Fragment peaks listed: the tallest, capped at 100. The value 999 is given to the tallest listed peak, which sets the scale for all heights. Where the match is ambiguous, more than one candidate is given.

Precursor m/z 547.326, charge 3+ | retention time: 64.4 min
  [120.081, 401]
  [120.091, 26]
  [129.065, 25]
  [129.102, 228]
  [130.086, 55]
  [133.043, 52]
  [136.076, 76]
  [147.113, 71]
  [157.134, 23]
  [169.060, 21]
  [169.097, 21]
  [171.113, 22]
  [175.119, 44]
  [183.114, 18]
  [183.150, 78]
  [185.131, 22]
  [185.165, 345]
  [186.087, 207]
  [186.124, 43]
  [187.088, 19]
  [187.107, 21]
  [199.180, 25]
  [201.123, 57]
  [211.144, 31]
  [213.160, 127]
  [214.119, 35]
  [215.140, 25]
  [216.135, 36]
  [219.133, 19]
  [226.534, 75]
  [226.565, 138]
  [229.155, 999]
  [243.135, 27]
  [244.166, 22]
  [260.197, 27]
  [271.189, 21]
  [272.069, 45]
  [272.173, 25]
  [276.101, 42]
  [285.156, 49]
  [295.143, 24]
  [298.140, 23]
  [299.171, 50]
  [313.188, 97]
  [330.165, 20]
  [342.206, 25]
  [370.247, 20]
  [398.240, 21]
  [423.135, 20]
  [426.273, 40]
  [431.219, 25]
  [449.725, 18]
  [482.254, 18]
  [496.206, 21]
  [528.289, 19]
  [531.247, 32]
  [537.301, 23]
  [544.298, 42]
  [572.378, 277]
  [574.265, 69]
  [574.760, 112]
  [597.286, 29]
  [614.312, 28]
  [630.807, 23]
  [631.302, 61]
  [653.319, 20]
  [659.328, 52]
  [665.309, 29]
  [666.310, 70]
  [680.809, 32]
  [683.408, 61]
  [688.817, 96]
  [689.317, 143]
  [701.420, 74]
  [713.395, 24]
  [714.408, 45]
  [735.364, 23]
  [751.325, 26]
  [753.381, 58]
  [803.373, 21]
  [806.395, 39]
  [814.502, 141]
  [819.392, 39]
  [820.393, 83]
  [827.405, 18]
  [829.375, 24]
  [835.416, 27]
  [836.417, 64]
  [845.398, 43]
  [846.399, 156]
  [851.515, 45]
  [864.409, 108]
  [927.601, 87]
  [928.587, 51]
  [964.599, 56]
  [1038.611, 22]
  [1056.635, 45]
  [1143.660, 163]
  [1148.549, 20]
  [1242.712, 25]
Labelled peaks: y1 at 147.113, y2 at 260.197, y5 at 572.378, y6 at 701.420, y7 at 814.502, y8 at 927.601, y9 at 1056.635, y10 at 1143.660, y11 at 1242.712, y13^2 at 714.408, b2 at 213.160, b4 at 398.240, b7 at 713.395, y1-H2O at 129.102, y1-NH3 at 130.086, y6-H2O at 683.408, y6-H2O^2 at 342.206, y9-H2O at 1038.611, a2 at 185.165, a4 at 370.247, internal-ANV at 285.156, internal-LAN at 299.171, internal-PSK at 313.188, internal-SEI at 330.165, internal-PSKI at 426.273
Shortlist:
  VLANVSEIIEPSKIK, confident
Modifications: none
Elemental formula: C74H130N18O23
Monoisotopic mass: 1638.9556 Da
Bonds covered: 10 of 14
From protein: MBL fold metallo-hydrolase (CBS1_00610, A0ABX5QPN6)
Organism: Fervidobacterium changbaicum
Order not fixed by the main ion series: V1-L2, A3-N4, P11-K13

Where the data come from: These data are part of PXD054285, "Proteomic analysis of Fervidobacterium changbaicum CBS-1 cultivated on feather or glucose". The sample under study is from Fervidobacterium changbaicum. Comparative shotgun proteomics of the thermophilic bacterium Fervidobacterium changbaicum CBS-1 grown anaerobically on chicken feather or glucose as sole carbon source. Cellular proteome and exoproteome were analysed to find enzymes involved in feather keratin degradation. Experimental condition: strain: CBS-1; genome: CP026721. Enzymatic digestion was performed using trypsin. The spectra were recorded on Orbitrap Exploris 480.